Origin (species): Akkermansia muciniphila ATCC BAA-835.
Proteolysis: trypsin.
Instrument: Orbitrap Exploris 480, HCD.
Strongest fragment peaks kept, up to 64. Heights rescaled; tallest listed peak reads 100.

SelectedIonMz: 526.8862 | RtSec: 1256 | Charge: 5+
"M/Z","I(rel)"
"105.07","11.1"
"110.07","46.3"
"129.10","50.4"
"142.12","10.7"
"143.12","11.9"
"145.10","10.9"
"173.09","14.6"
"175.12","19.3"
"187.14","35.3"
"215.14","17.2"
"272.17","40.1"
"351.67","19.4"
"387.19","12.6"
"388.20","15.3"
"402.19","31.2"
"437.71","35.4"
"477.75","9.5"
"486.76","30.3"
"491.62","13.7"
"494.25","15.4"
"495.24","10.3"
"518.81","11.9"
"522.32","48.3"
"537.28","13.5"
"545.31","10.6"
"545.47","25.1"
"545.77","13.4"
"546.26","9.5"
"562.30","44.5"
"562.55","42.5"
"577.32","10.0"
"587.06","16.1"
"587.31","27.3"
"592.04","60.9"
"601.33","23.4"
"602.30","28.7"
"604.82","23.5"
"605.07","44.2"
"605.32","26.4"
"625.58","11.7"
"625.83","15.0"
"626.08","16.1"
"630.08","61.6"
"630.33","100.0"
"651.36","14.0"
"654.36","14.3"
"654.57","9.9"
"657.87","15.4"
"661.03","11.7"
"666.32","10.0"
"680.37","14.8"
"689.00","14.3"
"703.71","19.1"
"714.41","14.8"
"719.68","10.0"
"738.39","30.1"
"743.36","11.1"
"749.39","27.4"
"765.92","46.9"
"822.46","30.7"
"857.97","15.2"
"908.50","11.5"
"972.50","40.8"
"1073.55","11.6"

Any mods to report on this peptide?
No.

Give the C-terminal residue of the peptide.
Arginine, written R.

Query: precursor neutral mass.
Neutral mass = 5 × (m/z − 1.00728) = 2629.395 Da.

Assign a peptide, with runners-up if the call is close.
1) ITAVHEAGHAICLLKTPHSEPLHR 0.99

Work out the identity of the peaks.
y4 at 522.32; y13++ at 765.92; immonium H at 110.07; y8 at 972.50; a2 at 187.14; y14++ at 822.46; y8++ at 486.76; y6 at 738.39; b12++ at 602.30; y20+++ at 749.39; y10++ at 601.33; y1 at 175.12; b20+++ at 703.71; b2 at 215.14; b10++ at 494.25; y11++ at 657.87; y15++ at 857.97; y12++ at 714.41; y5 at 651.36; y9++ at 537.28; y9 at 1073.55; y8-H2O++ at 477.75

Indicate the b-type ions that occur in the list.
b2, b10, b12 and b20.